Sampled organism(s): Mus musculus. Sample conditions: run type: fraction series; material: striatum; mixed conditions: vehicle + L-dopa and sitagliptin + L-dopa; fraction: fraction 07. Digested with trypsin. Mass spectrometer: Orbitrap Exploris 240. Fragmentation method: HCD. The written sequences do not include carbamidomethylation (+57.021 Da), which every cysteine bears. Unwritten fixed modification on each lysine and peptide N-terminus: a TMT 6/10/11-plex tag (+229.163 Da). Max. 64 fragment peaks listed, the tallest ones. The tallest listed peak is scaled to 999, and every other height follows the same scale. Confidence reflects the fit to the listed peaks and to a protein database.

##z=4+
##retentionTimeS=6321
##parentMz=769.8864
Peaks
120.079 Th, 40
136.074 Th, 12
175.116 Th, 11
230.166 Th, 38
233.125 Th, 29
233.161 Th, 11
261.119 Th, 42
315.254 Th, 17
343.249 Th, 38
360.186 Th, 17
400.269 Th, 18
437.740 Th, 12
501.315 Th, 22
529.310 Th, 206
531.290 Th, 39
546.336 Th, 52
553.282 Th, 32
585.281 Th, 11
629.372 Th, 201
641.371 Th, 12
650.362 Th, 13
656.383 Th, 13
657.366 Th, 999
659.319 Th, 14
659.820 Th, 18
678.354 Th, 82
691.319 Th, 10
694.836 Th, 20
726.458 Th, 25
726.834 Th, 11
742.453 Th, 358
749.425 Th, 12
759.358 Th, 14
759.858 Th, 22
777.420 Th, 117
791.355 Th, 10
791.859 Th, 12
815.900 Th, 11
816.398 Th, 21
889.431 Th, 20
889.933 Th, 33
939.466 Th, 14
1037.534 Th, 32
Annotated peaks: 120.08 = Imm-F | 136.07 = Imm-Y | 175.12 = y1 | 230.17 = whole tag | 531.29 = b3 | 553.28 = y9-64^2 | 585.28 = y9^2 | 650.36 = a4 | 659.32 = y11-64^2 | 659.82 = y11-64^2 M+1 | 678.35 = b4 | 691.32 = y11^2 | 694.84 = y12-64^2 | 726.83 = y12^2 | 749.43 = a5 | 759.36 = y13-64^2 | 759.86 = y13-64^2 M+1 | 777.42 = b5 | 791.36 = y13^2 | 791.86 = y13^2 M+1 | 1037.53 = b7
Leading candidate: TAEFVPYVVFIEAPDYETLRAM(ox)NR, 90%
Mods: oxidation on M22
Elemental formula: C138[13C]4H215N32[15N]O41S
Precursor error: -13.4 ppm
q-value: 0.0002
Taxon: Mus musculus